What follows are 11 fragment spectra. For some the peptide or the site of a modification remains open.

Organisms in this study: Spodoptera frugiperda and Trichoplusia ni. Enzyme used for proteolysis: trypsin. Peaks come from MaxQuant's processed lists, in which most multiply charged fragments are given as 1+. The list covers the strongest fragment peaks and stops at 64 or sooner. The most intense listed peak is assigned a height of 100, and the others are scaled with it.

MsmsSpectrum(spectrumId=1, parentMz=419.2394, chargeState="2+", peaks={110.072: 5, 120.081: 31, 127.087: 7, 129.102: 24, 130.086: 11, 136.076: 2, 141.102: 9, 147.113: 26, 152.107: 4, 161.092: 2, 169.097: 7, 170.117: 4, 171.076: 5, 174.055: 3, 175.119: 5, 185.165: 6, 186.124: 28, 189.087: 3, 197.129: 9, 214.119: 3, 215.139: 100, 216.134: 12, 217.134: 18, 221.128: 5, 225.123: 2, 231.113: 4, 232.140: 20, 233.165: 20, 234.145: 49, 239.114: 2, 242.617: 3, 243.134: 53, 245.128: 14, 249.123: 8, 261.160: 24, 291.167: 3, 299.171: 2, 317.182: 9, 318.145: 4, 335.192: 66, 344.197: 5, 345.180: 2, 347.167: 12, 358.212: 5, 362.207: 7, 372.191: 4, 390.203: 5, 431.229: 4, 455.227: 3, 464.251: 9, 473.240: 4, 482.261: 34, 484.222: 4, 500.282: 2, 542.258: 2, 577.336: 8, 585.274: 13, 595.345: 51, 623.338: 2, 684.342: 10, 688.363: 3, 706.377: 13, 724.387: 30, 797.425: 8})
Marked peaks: 147.113 is y1 +K | 234.145 is y2 +S | 335.192 is y3 +T | 482.261 is y4 +F | 595.345 is y5 +L | 724.387 is y6 +E | 243.134 is b2 +LE | 129.102 is y1-H2O | 130.086 is y1-NH3 | 216.134 is y2-H2O | 317.182 is y3-H2O | 464.251 is y4-H2O | 577.336 is y5-H2O | 706.377 is y6-H2O | 225.123 is b2-H2O | 215.139 is a2 | 161.092 is internal TS-CO | 171.076 is internal TS-H2O | 189.087 is internal TS | 221.128 is internal FT-CO | 231.113 is internal FT-H2O | 233.165 is internal LF-CO | 249.123 is internal FT | 261.160 is internal LF | 344.197 is internal LFT-H2O | 362.207 is internal LFT | 372.191 is internal ELF-H2O | 390.203 is internal ELF | 120.081 is F immonium
What it could be: {"LELFTSK": "probable"}
PTMs: none
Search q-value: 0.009
Order not fixed by the main ion series: none

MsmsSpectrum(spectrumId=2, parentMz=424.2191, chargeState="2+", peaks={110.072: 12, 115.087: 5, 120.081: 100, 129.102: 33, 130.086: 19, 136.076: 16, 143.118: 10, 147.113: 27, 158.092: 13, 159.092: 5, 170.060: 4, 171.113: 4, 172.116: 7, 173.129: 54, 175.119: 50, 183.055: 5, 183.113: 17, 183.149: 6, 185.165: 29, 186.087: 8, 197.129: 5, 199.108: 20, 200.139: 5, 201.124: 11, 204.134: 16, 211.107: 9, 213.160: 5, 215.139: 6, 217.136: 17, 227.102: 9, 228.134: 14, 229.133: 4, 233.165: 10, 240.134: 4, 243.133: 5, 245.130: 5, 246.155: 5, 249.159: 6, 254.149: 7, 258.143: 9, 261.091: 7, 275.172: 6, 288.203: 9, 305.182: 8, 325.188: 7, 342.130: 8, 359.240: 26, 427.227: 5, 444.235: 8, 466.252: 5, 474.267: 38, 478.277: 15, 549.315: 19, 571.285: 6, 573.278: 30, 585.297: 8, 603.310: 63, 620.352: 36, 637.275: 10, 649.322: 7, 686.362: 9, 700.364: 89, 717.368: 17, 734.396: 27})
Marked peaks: 175.119 is y1 +R | 246.155 is y2 +A | 359.240 is y3 +I | 474.267 is y4 +D | 603.310 is y5 +E | 700.364 is y6 +P | 245.130 is b2 +FP | 158.092 is y1-NH3 | 229.133 is y2-NH3 | 585.297 is y5-H2O | 217.136 is a2 | 342.130 is internal PED | 120.081 is F immonium
What it could be: {"FPEDIAR": "probable"}
PTMs: none
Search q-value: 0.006
Order not fixed by the main ion series: none

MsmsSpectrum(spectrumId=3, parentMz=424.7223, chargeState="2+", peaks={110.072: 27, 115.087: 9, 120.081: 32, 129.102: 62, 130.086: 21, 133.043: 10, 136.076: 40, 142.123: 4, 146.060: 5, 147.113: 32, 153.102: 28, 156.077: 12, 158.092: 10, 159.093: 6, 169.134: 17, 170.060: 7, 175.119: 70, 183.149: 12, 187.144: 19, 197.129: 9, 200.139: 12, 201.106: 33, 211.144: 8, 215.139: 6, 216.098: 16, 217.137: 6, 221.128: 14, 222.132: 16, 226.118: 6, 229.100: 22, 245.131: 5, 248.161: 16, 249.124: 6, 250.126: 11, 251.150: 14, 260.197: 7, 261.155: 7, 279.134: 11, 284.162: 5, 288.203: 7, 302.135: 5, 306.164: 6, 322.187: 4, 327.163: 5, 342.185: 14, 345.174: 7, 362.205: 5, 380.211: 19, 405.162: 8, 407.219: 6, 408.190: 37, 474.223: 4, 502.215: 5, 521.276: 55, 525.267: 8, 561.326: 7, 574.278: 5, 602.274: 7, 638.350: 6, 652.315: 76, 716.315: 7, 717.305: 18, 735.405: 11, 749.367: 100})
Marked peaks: 147.113 is y1 +K | 248.161 is y2 +T | 408.190 is y3 +C[+57.0215] | 521.276 is y4 +L | 652.315 is y5 +M | 749.367 is y6 +P | 197.129 is b2 +VP | 129.102 is y1-H2O | 130.086 is y1-NH3 | 169.134 is a2 | 342.185 is internal PML | 405.162 is internal MLC[+57.0215] | 502.215 is internal PMLC[+57.0215] | 133.043 is C(cam) immonium
What it could be: {"VPMLC[+57.0215]TK": "probable"}
PTMs: carbamidomethylation on C5
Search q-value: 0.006
Order not fixed by the main ion series: none

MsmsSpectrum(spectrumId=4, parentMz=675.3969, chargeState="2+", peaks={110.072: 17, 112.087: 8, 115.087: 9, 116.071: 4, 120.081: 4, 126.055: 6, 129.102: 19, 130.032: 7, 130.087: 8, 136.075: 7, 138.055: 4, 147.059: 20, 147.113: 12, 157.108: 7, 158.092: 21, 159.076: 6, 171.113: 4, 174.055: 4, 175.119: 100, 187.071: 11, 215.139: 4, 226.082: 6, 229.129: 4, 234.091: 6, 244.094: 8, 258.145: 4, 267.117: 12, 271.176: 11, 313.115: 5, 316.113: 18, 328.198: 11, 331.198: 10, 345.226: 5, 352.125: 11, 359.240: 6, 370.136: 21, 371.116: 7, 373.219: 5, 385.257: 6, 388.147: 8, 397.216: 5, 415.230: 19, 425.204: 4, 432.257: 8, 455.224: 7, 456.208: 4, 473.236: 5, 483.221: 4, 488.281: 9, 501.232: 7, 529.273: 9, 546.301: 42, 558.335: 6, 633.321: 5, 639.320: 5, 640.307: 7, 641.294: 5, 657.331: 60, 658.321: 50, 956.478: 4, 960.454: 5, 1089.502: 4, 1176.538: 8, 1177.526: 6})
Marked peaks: nothing assigned
What it could be: no peptide assigned

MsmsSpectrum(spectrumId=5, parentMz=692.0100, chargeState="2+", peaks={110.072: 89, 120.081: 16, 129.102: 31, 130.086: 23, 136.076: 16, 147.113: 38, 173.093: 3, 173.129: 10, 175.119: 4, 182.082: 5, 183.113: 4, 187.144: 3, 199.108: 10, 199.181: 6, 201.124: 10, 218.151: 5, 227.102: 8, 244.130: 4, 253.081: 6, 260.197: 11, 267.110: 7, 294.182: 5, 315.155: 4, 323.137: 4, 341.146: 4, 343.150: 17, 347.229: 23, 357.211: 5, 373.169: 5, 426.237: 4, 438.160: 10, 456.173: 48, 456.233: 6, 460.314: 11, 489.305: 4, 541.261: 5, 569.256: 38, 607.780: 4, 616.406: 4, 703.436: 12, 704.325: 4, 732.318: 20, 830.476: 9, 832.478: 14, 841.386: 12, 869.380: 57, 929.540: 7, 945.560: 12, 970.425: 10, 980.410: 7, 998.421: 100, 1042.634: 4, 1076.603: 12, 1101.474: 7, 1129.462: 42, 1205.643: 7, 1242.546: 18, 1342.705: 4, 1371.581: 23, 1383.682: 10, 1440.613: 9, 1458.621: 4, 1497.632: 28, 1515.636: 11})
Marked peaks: nothing assigned
What it could be: unidentified

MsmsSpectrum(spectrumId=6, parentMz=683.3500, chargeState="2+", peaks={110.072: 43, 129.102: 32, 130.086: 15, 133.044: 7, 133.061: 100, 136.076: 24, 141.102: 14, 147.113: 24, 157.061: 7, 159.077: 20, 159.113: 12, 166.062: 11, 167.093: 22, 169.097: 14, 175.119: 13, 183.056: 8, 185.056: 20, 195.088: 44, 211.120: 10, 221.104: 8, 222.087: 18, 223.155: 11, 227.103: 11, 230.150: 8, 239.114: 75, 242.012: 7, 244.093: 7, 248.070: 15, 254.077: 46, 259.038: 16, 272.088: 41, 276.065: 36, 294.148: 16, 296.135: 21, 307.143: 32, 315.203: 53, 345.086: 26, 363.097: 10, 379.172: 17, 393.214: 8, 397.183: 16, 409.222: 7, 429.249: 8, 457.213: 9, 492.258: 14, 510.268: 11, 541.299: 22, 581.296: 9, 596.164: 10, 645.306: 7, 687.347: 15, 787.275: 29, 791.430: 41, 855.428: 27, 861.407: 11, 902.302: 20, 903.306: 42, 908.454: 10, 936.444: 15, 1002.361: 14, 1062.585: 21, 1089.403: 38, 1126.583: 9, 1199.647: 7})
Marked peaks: nothing assigned
What it could be: unassigned

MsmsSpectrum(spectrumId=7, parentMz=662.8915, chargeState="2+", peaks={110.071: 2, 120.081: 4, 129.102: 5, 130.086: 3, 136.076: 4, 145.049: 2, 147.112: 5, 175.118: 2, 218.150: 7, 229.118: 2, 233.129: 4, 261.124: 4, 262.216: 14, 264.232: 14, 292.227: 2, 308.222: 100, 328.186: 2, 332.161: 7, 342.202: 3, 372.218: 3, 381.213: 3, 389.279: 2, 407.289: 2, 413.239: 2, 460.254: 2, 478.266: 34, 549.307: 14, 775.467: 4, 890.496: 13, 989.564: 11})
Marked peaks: nothing assigned
What it could be: no peptide assigned

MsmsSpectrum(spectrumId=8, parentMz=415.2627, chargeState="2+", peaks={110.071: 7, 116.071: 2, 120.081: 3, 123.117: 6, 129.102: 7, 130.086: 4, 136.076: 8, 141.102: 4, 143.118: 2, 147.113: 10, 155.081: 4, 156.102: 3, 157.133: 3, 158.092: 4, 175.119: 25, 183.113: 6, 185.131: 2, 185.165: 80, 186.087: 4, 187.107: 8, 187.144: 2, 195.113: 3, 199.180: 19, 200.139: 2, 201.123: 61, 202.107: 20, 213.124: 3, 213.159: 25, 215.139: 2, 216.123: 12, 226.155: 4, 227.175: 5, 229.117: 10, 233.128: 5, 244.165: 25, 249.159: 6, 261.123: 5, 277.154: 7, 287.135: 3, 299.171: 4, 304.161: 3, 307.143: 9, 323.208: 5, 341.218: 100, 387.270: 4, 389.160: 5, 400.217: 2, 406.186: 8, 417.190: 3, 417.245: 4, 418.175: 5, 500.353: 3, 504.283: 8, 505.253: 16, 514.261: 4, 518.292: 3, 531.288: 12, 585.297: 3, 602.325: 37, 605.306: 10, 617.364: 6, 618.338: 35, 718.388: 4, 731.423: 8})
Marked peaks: 147.113 is y1 +K | 244.165 is y2 +P | 341.218 is y3 +P | 504.283 is y4 +Y | 617.364 is y5 +I | 213.159 is b2 +VI | 129.102 is y1-H2O | 130.086 is y1-NH3 | 226.155 is y2-H2O | 323.208 is y3-H2O | 185.165 is a2 | 136.076 is Y immonium
What it could be: {"VIIYPPK": "likely"}

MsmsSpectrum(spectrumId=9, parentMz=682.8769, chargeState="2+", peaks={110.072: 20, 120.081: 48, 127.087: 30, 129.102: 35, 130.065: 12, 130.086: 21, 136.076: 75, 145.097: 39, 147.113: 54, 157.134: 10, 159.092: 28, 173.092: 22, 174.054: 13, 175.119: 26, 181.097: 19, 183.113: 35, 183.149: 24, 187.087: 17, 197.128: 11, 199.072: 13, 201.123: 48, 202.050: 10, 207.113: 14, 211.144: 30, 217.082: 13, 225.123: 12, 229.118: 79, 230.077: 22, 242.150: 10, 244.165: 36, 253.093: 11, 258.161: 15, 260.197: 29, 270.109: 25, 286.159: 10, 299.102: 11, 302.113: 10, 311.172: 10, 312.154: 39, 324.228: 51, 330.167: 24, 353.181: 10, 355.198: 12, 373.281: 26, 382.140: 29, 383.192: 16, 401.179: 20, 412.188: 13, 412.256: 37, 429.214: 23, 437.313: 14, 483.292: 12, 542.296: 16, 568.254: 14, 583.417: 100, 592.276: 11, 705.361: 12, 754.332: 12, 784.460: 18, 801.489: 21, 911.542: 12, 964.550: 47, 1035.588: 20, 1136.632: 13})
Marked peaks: nothing assigned
What it could be: unassigned

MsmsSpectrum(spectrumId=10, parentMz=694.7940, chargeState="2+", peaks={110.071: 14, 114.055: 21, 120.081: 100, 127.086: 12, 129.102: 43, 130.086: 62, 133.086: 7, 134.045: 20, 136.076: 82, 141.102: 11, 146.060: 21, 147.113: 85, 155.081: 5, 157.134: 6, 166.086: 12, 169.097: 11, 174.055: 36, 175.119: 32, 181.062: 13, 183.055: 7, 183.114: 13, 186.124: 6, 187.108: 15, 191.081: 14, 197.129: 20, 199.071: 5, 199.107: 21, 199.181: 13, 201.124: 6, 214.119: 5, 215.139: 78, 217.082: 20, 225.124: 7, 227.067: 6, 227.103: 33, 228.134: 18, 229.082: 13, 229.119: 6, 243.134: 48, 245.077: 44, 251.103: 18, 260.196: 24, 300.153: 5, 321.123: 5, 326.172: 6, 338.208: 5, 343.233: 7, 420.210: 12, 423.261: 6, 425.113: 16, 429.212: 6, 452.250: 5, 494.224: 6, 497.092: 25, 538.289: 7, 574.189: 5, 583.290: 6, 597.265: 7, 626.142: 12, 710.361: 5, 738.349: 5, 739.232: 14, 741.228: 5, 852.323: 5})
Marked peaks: nothing assigned
What it could be: unknown

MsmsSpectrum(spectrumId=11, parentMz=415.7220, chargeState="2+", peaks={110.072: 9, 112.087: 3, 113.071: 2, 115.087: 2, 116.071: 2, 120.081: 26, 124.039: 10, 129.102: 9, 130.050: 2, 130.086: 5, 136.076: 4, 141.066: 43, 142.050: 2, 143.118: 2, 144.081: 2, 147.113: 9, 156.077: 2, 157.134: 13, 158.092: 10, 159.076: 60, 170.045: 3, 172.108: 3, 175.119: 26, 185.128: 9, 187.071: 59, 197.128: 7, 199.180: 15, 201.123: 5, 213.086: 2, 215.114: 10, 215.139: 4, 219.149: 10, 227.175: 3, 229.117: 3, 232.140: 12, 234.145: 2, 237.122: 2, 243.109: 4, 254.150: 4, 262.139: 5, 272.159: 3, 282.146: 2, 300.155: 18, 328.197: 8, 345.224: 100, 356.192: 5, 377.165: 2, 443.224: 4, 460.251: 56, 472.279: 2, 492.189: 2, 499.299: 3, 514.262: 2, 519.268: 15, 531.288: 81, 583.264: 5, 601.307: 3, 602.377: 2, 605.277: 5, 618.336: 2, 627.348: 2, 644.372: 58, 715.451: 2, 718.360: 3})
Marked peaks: 175.119 is y1 +R | 232.140 is y2 +G | 345.224 is y3 +L | 460.251 is y4 +D | 531.288 is y5 +A | 644.372 is y6 +L | 187.071 is b2 +GE | 300.155 is b3 +L | 158.092 is y1-NH3 | 215.114 is y2-NH3 | 328.197 is y3-NH3 | 443.224 is y4-NH3 | 514.262 is y5-NH3 | 627.348 is y6-NH3 | 282.146 is b3-H2O | 159.076 is a2 | 272.159 is a3 | 157.134 is internal LA-CO | 185.128 is internal LA | 201.123 is internal DL-CO | 229.117 is internal DL | 112.087 is R-NH3 immonium
What it could be: {"GELADLGR": "probable"}
PTMs: none
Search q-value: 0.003
Order not fixed by the main ion series: G1-E2